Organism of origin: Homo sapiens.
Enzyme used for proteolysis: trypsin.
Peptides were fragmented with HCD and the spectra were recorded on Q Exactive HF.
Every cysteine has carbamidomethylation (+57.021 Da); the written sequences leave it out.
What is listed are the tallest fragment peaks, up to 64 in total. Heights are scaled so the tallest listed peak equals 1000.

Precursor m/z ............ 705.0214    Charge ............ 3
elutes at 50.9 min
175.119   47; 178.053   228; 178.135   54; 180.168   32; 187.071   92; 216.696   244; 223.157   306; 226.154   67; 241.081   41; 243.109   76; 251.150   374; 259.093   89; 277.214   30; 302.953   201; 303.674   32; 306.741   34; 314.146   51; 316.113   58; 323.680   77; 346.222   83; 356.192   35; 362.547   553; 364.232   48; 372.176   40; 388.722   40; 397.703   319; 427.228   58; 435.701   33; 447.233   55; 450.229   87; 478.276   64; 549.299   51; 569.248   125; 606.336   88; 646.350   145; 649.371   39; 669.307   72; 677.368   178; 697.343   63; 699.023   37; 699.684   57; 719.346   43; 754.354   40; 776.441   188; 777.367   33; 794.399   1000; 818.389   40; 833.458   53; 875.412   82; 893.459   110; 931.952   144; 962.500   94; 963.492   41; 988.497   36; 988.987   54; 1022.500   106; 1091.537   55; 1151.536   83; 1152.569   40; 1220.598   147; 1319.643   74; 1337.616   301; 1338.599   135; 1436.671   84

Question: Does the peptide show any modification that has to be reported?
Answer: No.

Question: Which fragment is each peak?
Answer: y(1) at 175.119 | y(4) at 569.248 | y(5) at 697.343 | y(6) at 794.399 | y(6) 2+ at 397.703 | y(7) at 893.459 | y(7) 2+ at 447.233 | y(8) at 1022.500 | y(9) at 1151.536 | y(11) at 1337.616 | y(11) 2+ at 669.307 | y(12) at 1436.671 | y(13) 2+ at 754.354 | y(14) 2+ at 818.389 | y(15) 2+ at 875.412 | y(16) 2+ at 931.952 | y(17) 2+ at 988.497 | b(2) at 251.150 | b(3) at 364.232 | b(4) at 478.276 | b(5) at 606.336 | b(5) 2+ at 303.674 | b(6) at 677.368 | b(7) at 776.441 | b(7) 2+ at 388.722 | b(8) at 833.458 | b(9) at 962.500 | b(10) at 1091.537 | b(11) at 1220.598 | b(12) at 1319.643 | y(6)-NH3 at 777.367 | b(3)-H2O at 346.222 | a(2) at 223.157 | a(6) at 649.371 | parent-H2O 3+ at 699.023 | int. GE at 187.071 | int. PK at 226.154 | int. EE-H2O at 241.081 | int. NQ at 243.109 | int. EE at 259.093 | int. NQA at 314.146 | int. GEE at 316.113 | int. LNQ at 356.192 | int. LNQA at 427.228

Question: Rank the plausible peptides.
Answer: HLLNQAVGEEEVPKCSFR (confidence 0.99)